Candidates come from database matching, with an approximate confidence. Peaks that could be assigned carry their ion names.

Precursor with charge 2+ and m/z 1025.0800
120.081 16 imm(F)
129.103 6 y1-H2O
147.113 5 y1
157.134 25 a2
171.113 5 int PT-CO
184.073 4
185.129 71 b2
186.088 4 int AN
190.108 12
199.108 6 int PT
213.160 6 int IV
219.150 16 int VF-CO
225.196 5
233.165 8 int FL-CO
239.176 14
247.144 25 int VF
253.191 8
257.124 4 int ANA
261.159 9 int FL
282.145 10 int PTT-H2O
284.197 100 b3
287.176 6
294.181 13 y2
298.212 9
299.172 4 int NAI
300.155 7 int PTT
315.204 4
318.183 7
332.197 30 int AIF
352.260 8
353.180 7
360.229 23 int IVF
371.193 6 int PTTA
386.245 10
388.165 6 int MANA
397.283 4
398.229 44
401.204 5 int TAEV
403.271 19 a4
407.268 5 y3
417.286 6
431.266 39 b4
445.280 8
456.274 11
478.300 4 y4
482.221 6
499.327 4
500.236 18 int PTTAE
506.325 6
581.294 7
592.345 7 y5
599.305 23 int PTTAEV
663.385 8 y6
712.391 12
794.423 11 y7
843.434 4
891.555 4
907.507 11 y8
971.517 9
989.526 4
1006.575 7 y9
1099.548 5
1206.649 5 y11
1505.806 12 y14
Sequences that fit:
#1 AIVFLPTTAEVIMANAIFK (confidence 99%)
PTMs: none
Elemental formula: C97H157N21O25S
Calculated monoisotopic mass: 2048.1380 Da
Share of listed intensity explained: 72%
Cleavages seen: 14 of 18
From protein: ATP-dependent RNA helicase cyt-19, mitochondrial (cyt-19, Q1K8F7)
Protein positions: 352-370
Taxon: Neurospora crassa
Measured neutral mass: 2048.145 Da
Order not shown by the fragments: A1-I2, P6-T8, A9-E10

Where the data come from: Sample organism: Neurospora crassa. Recorded for this sample: strain: FGSC 2489; genotype: wild type; medium: Vogel's salts, pre-grown on 2% sucrose; treatment: D-galacturonic acid + L-rhamnose; dose: 1 mM each; time: 2 minute. The digesting enzyme was trypsin. Instrument of acquisition: Q Exactive.